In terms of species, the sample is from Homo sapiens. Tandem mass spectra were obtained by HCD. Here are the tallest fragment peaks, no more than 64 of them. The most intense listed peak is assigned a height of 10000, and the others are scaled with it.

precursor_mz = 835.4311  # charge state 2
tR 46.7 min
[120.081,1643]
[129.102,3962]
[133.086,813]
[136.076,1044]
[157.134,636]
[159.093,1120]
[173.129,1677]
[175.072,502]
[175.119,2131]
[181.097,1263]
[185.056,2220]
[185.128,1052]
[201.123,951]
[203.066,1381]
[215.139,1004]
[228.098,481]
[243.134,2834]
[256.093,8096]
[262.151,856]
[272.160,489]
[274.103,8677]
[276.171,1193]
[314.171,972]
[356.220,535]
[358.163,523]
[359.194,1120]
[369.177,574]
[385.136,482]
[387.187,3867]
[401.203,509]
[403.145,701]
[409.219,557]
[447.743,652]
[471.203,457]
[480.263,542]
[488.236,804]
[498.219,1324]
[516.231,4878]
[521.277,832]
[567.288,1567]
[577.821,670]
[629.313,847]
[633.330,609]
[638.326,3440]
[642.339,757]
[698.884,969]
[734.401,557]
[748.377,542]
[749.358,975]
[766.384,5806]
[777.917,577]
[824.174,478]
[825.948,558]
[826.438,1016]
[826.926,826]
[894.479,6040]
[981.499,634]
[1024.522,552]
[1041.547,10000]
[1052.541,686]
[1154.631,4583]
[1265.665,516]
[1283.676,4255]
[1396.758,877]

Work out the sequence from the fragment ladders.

The precursor at m/z 835.4311, charge 2+, has a neutral mass of 1668.848 Da.

y series, read from the C-terminus, starting from water plus a proton (19.018):
y1 175.119: +156.101 = R
y2 262.151: +87.032 = S
y3 409.219: +147.068 = F
y5 567.288: +158.069 = possibly A + S, or G + T
y6 638.326: +71.038 = A
y7 766.384: +128.058 = Q
y8 894.479: +128.095 = K
y9 1041.547: +147.068 = F
y10 1154.631: +113.084 = L/I
y11 1283.676: +129.045 = E
y12 1396.758: +113.082 = L/I
Subtracting the last y ion from MH+: 273.10 = possibly C(+57.02) + L/I, or S + W

b series | from N-terminus | start H+ (1.007):
b2 203.066: +202.059 = possibly A + M, or D + S
b3 274.103: +71.037 = A
b4 387.187: +113.084 = L/I
b5 516.231: +129.044 = E
b6 629.313: +113.082 = L/I

Reading, N- to C-terminus: (202.059 Da)ALELFKQA(158.069 Da)FSR (unresolved stretches are given as masses). L stands for leucine or isoleucine, which have the same mass.

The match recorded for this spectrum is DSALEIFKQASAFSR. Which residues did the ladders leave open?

Gap 202.059 -> DS (202.059)
Gap 158.069 -> SA (158.069)
Whole peptide: calculated 1668.847 Da, measured 1668.848.

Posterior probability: 0.99
Fragment assignments: y1 175.119, y2 262.151, y3 409.219, y5 567.288, y6 638.326, y7 766.384, y8 894.479, y8^2 447.743, y9 1041.547, y9^2 521.277, y10 1154.631, y10^2 577.821, y11 1283.676, y11^2 642.339, y12 1396.758, y12^2 698.884, y13^2 734.401, y14^2 777.917, b2 203.066, b3 274.103, b4 387.187, b5 516.231, b6 629.313, b14^2 748.377, y7-NH3 749.358, y9-NH3 1024.522, y11-H2O 1265.665, y11-H2O^2 633.330, b2-H2O 185.056, b3-H2O 256.093, b4-H2O 369.177, b5-H2O 498.219, a2 175.072, a4 359.194, a5 488.236, int(AL-CO) 157.134, int(AL) 185.128, int(LE-CO) 215.139, int(LE) 243.134, int(SAL) 272.160, int(FK) 276.171, int(ALE) 314.171, int(LEI) 356.220, int(SALE) 401.203, immonium F 120.081